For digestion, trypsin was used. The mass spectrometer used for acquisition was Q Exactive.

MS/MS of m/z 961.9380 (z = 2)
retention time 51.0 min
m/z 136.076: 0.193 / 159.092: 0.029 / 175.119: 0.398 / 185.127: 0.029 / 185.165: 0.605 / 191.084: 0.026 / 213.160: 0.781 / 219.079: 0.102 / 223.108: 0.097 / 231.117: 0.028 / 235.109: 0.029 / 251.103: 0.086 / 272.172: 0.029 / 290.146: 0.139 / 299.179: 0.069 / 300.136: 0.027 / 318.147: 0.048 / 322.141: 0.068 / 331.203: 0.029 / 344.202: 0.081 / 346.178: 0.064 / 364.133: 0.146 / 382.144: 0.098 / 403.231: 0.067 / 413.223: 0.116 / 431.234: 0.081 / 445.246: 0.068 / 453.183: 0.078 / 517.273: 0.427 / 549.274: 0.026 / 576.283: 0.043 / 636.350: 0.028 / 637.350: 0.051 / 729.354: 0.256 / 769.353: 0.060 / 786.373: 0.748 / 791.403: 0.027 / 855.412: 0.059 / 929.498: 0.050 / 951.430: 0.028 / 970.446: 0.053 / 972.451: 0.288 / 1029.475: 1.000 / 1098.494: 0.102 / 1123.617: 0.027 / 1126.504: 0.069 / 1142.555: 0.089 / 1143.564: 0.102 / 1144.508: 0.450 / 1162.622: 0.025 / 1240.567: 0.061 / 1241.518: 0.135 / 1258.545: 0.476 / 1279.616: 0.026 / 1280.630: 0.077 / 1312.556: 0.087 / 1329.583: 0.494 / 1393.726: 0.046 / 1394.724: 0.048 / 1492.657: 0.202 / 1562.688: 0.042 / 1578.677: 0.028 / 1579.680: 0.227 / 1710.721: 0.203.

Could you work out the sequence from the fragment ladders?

The precursor sits at m/z 961.9380 with charge 2+, so the neutral mass is 1921.861 Da.

The y series is read from the C-terminus and starts from water plus a proton (19.018):
y1 175.119: +156.101 = R
y2 290.146: +115.027 = D
y3 403.231: +113.085 = L/I
y4 517.273: +114.042 = N
y6 729.354: +212.081 = a gap that fits D + P (order open)
y7 786.373: +57.019 = G
y8 972.451: +186.078 = W
y9 1029.475: +57.024 = G
y10 1144.508: +115.033 = D
y11 1258.545: +114.037 = N
y12 1329.583: +71.038 = A
y13 1492.657: +163.074 = Y
y14 1579.680: +87.023 = S
y15 1710.721: +131.041 = M
From: last y ion; to: whole peptide (MH+); difference: 212.15 = a gap that fits L/I + V (order open)

Stepping through the b ions from the N-terminus, beginning from a proton (1.007):
b2 213.160: +212.153 = a gap that fits L/I + V (order open)
b3 344.202: +131.042 = M
b4 431.234: +87.032 = S
b ion 951.430: +520.196 = an unread stretch

These steps get as far as {212.153}MSYANDGWG{212.081}NLDR, leaving the gaps open. Any L could be I.

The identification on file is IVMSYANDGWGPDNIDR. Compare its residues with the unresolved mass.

212.153: IV, 212.152 by calculation
212.081: PD, 212.080 by calculation
The peptide's calculated mass is 1921.863 Da.

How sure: very strong, 99%
Ions assigned:
* 1029.48 = y(9)
* 213.16 = b(2)
* 786.37 = y(7)
* 185.17 = a(2)
* 1329.58 = y(12)
* 1258.55 = y(11)
* 1144.51 = y(10)
* 517.27 = y(4)
* 175.12 = y(1)
* 972.45 = y(8)
* 729.35 = y(6)
* 1579.68 = y(14)
* 1710.72 = y(15)
* 1492.66 = y(13)
* 136.08 = Y immonium
* 364.13 = internal-MSY-H2O
* 290.15 = y(2)
* 1241.52 = y(11)-NH3
* 413.22 = b(4)-H2O
* 219.08 = internal-MS
* 382.14 = internal-MSY
* 223.11 = internal-SY-CO
* 1312.56 = y(12)-NH3
* 251.10 = internal-SY
* 344.20 = b(3)
* 431.23 = b(4)
* 453.18 = internal-MSYA
* 1126.50 = y(10)-H2O
* 322.14 = internal-SYA
* 403.23 = y(3)
* 769.35 = y(7)-NH3
* 318.15 = internal-VMS
* 576.28 = b(5)-H2O
* 159.09 = W immonium
* 235.11 = internal-YA
* 231.12 = internal-VM
* 951.43 = b(9)
* 300.14 = internal-VMS-H2O
* 191.08 = internal-MS-CO